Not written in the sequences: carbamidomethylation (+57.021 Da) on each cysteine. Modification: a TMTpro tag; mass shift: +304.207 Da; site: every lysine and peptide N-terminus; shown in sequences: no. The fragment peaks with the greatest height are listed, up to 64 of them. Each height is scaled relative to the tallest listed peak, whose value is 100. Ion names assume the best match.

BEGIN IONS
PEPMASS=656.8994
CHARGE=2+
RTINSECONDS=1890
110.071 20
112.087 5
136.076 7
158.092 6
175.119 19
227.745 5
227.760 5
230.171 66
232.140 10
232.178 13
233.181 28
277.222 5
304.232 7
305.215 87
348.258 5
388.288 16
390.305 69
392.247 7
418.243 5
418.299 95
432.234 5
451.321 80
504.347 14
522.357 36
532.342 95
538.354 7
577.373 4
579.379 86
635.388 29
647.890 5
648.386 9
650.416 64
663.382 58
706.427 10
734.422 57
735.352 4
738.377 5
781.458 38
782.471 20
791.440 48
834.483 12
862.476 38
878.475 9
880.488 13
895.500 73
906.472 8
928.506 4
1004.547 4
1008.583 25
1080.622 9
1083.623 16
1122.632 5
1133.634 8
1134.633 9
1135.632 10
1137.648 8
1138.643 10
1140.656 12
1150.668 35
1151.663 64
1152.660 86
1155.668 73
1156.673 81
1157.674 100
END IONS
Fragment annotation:
451.321	y1
522.357	y2
579.379	y3
650.416	y4
781.458	y5
895.500	y6
418.299	b1
532.342	b2
663.382	b3
734.422	b4
791.440	b5
862.476	b6
878.475	y6-NH3
390.305	a1
504.347	a2
635.388	a3
706.427	a4
834.483	a6
647.890	parent-H2O++
648.386	parent-NH3++
305.215	tag ion
Leading candidate: INMAGAK [80%]; else LNMAGAK [20%]
These differ only by I and L, which have the same mass.
Neutral mass: 1311.784 Da

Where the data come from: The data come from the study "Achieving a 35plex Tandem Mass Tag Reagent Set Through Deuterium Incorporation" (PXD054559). The biological source of the sample is Homo sapiens. Sample conditions: material: cells. Digest: trypsin. The peptide ions were fragmented by HCD.